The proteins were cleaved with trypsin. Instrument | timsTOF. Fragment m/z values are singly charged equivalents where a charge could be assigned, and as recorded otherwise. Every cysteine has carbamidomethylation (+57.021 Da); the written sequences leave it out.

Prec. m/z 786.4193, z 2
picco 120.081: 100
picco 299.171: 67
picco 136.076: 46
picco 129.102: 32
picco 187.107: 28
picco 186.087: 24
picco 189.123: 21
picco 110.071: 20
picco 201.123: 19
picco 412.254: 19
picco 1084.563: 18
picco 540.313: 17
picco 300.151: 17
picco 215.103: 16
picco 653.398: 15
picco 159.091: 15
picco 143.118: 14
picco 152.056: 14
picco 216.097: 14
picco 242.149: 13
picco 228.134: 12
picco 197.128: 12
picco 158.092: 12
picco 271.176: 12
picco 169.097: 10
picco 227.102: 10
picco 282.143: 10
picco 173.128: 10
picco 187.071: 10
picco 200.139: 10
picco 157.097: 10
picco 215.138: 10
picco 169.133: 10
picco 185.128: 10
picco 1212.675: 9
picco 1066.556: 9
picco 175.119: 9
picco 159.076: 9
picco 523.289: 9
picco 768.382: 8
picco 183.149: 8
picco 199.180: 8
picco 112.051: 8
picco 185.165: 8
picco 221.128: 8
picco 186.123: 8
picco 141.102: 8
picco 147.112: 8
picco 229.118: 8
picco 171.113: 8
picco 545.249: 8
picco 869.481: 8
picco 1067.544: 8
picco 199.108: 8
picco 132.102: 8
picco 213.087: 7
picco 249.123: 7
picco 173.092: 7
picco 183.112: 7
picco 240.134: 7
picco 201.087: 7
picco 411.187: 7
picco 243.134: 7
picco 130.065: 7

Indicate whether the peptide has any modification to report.
No, none to report.

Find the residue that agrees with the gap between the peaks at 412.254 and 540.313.
It works out to 128.059, which fits glutamine (Q) (residue mass 128.059).

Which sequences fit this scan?
  NALLQLTDSQIADVA [99%]

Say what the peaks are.
a2 at 158.092 | y2-H2O at 171.113 | b2 at 186.087 | y2 at 189.123 | a3 at 271.176 | b3-NH3 at 282.143 | b3 at 299.171 | b4 at 412.254 | b5-NH3 at 523.289 | b5 at 540.313 | b6 at 653.398 | b10-H2O at 1066.556 | b10-NH3 at 1067.544 | b10 at 1084.563

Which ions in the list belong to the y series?
y2.

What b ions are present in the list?
b2, b3, b4, b5, b6 and b10.